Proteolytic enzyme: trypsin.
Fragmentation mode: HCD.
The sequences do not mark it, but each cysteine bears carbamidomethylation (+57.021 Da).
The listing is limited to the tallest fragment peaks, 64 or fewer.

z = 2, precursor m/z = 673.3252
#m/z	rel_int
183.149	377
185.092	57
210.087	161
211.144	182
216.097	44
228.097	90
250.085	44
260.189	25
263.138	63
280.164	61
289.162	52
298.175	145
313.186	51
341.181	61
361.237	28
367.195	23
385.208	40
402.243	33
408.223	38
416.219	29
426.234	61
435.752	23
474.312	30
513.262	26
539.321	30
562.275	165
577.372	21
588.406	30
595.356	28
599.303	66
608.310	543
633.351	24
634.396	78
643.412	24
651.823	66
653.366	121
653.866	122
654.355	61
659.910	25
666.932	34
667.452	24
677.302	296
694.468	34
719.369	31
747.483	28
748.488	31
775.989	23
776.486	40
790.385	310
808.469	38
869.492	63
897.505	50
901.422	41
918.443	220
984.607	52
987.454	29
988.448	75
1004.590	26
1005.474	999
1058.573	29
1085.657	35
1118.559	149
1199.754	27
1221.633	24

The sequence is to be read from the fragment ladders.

The precursor at m/z 673.3252, charge 2+, has a neutral mass of 1344.636 Da.

The y series is read from the C-terminus and starts from water plus a proton (19.018):
y2 289.162: +270.144 = maybe N + R; order not shown
y3 402.243: +113.081 = L/I
y4 562.275: +160.032 = C(+57.02)
y5 677.302: +115.027 = D
y6 790.385: +113.083 = L/I
y7 918.443: +128.058 = Q
y8 1005.474: +87.031 = S
y9 1118.559: +113.085 = L/I
From the final y ion to the whole peptide (MH+): 227.08 = a gap that this step does not resolve

b ions, from the N-terminus, starting at a proton (1.007):
b? 228.097: +227.090 = a gap that this step does not resolve
b? 341.181: +113.084 = L/I

So far the sequence reads <gap 227.090>LSQLDCL<gap 270.144>, with masses in place of the unread parts. Any L could be I.

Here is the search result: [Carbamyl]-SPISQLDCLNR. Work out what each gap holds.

- [Carbamyl]-SP: calculated 227.091, observed 227.090
- NR: calculated 270.144, observed 270.144
The whole peptide comes to 1344.646 Da, against 1344.636 measured.

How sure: 0.90
Fragment ions: 183.15 = PI-CO internal, 210.09 = b2-H2O, 211.14 = PI internal, 216.10 = SQ internal, 228.10 = b2, 280.16 = PIS-H2O internal, 289.16 = y2, 298.18 = PIS internal, 313.19 = a3, 341.18 = b3, 402.24 = y3, 426.23 = PISQ internal, 539.32 = PISQL internal, 562.28 = y4, 599.30 = y10-H2O++, 608.31 = y10++, 677.30 = y5, 790.39 = y6, 901.42 = y7-NH3, 918.44 = y7, 988.45 = y8-NH3, 1005.47 = y8, 1118.56 = y9